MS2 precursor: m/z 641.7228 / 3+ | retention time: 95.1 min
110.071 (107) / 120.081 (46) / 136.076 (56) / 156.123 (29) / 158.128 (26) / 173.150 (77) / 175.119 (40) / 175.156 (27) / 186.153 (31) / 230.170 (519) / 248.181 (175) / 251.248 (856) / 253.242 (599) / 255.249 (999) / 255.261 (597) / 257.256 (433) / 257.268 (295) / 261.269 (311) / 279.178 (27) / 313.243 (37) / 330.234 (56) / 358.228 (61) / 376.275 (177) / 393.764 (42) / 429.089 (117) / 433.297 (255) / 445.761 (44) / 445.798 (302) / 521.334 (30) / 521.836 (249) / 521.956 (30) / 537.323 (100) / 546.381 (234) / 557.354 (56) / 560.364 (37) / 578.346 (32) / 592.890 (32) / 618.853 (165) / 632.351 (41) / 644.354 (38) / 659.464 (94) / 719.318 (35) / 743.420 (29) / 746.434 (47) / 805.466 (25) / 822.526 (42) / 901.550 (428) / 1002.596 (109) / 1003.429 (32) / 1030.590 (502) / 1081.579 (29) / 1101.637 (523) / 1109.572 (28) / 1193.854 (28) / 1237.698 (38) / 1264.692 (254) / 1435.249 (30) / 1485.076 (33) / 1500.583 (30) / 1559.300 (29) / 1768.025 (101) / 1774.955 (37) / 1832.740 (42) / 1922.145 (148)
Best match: [TMT6plex]-QK[TMT6plex]ADEAYLIGK[TMT6plex]
Est. probability: 99%
Calculated monoisotopic mass: 1922.1445 Da
Matched intensity: 33%
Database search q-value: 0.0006
Observed mass: 1922.147 Da
Peak annotations: {"Y immonium": 136.076, "intact tag": 230.170, "y4++": 330.234, "b1": 358.228, "y1": 376.275, "b3++": 393.764, "y2": 433.297, "y3": 546.381, "y4": 659.464, "y5": 822.526, "b4": 901.550, "a5": 1002.596, "b5": 1030.590, "b6": 1101.637, "b7": 1264.692}

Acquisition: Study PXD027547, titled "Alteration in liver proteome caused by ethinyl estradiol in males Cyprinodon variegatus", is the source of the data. Taxon: Cyprinodon variegatus. Sample details: run type: fraction series; material: liver; sex: male; TMT mix: 5 ethinyl estradiol 100 ng/L pools and 5 solvent control (DMSO) pools; time: 7 days exposure. The sample was digested using trypsin. Instrument = LTQ Orbitrap Elite.